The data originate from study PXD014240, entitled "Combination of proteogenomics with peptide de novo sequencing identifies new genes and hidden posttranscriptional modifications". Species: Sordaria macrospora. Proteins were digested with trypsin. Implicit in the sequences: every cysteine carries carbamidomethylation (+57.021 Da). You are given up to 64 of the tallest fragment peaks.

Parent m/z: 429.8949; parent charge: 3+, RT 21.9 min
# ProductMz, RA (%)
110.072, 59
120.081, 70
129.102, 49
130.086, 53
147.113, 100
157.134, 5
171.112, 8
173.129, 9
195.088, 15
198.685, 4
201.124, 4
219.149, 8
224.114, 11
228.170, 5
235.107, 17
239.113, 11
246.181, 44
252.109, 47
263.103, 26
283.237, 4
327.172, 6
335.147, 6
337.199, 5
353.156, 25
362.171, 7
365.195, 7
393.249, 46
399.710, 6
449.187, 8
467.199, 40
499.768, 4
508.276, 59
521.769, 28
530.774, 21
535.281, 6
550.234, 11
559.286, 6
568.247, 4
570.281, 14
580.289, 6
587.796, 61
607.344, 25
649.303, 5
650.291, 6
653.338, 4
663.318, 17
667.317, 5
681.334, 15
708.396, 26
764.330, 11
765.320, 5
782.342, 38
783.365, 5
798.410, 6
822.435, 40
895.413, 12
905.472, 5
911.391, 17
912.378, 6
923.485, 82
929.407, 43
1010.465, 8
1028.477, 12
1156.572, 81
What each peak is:
147.113: y1 +K
246.181: y2 +V
393.249: y3 +F
508.276: y4 +D
607.344: y5 +V
708.396: y6 +T
822.435: y7 +N
923.485: y8 +T
530.774: y9++ +H
559.286: y10++ +G
587.796: y11++ +G
171.112: b2 +LG
365.195: b4 +GH
580.289: b6 +TN
681.334: b7 +T
129.102: y1-H2O
130.086: y1-NH3
228.170: y2-H2O
905.472: y8-H2O
521.769: y9-H2O++
1156.572: y11-H2O
663.318: b7-H2O
337.199: a4
653.338: a7
173.129: int(TV-CO)
195.088: int(GH)
201.124: int(TV)
235.107: int(DF-CO)
239.113: int(HT)
252.109: int(GGH)
263.103: int(DF)
335.147: int(HTN-H2O)
353.156: int(HTN)
362.171: int(VDF)
110.072: imm(H)
120.081: imm(F)
Proposed peptides: {"LGGHTNTVDFVK": 0.99}
Elemental formula: C57H90N16O18
Matched intensity: 78%
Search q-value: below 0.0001
Source protein: Amine oxidase domain-containing protein (SMACR_02397, A0A8S8ZED3)
Species: Sordaria macrospora
Observed mass: 1286.663 Da
Stretches of unproven order: none